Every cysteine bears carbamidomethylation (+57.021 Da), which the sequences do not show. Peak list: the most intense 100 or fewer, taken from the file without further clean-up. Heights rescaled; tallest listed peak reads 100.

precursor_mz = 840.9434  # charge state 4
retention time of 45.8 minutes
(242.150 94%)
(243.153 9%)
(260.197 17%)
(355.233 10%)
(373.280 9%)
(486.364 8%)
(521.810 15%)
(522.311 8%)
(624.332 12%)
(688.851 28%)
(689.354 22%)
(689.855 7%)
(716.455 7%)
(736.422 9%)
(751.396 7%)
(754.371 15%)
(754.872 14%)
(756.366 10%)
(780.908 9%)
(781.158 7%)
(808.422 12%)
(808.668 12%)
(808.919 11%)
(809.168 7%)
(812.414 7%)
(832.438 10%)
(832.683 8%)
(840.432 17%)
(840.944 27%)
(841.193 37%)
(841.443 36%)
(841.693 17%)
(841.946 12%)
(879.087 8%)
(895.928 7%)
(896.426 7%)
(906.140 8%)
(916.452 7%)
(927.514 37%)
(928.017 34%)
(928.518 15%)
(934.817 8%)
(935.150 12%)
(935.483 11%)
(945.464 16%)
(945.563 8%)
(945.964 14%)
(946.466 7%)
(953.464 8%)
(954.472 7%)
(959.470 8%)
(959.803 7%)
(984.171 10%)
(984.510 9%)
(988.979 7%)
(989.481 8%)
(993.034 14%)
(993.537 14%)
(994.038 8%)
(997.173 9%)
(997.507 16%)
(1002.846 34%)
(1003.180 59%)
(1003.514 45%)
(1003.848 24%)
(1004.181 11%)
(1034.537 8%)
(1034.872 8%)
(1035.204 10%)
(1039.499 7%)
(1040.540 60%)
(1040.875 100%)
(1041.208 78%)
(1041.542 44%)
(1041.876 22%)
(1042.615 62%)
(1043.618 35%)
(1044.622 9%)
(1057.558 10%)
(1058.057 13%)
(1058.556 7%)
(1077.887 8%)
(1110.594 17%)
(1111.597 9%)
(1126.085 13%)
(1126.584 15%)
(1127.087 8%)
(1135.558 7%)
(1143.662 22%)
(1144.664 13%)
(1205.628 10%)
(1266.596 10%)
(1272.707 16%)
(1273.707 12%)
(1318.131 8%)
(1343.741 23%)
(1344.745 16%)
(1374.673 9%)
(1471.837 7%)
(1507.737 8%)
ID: LQLGFSHDVIHEMPEGVKAETPTQTEIIIK
Probability correct: 99%
Modified residues: none
Error: +0.3 ppm
Explained intensity: 79%
Bonds covered: 18 of 29
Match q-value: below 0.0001
From protein: Large ribosomal subunit protein uL6 (rplF, Q0K634)
Location: 105-134
Taxon: Cupriavidus necator
Observed mass: 3359.744 Da
Order taken from the database: L1-Q2, G4-F5, S6-I10, P14-G16, T23-Q24, T25-E26, I29-K30
Labelled peaks: 242.15 (b2); 243.15 (b2 iso1); 260.20 (y2); 355.23 (b3); 373.28 (y3); 486.36 (y4); 521.81 (y9^2); 522.31 (y9^2 iso1); 624.33 (b11^2); 688.85 (b12^2); 689.35 (b12^2 iso1); 689.86 (b12^2 iso2); 716.46 (y6); 736.42 (y13^2); 754.37 (b13^2); 754.87 (b13^2 iso1); 840.94 (precursor^4); 841.19 (precursor^4 iso1); 841.44 (precursor^4 iso2); 841.69 (precursor^4 iso3); 895.93 (b16^2); 896.43 (b16^2 iso1); 927.51 (y17^2); 928.02 (y17^2 iso1); 928.52 (y17^2 iso2); 934.82 (y25^3); 935.15 (y25^3 iso1); 935.48 (y25^3 iso2); 945.46 (b17^2); 945.56 (y8); 945.96 (b17^2 iso1); 946.47 (b17^2 iso2); 993.03 (y18^2); 993.54 (y18^2 iso1); 994.04 (y18^2 iso2); 1002.85 (y27^3); 1003.18 (y27^3 iso1); 1003.51 (y27^3 iso2); 1003.85 (y27^3 iso3); 1040.54 (y28^3); 1040.88 (y28^3 iso1); 1041.21 (y28^3 iso2); 1041.54 (y28^3 iso3); 1042.62 (y9); 1043.62 (y9 iso1); 1044.62 (y9 iso2); 1057.56 (y19^2); 1058.06 (y19^2 iso1); 1058.56 (y19^2 iso2); 1110.59 (b10); 1111.60 (b10 iso1); 1126.09 (y20^2); 1126.58 (y20^2 iso1); 1127.09 (y20^2 iso2); 1143.66 (y10); 1144.66 (y10 iso1); 1272.71 (y11); 1273.71 (y11 iso1); 1343.74 (y12); 1344.75 (y12 iso1); 1471.84 (y13); 1507.74 (b13)

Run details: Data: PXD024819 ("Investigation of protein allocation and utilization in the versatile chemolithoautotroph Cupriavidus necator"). Taxon: Cupriavidus necator H16. Experimental condition: strain: H16 (DSM 428); genome: GCA_000009285.2; material: whole cells; setting: chemostat steady state; medium: minimal medium, ammonium limitation (fructose carbon source); dilution rate: 0.20 per hour. Proteins were subjected to digestion with trypsin. Acquired on Q Exactive HF with HCD.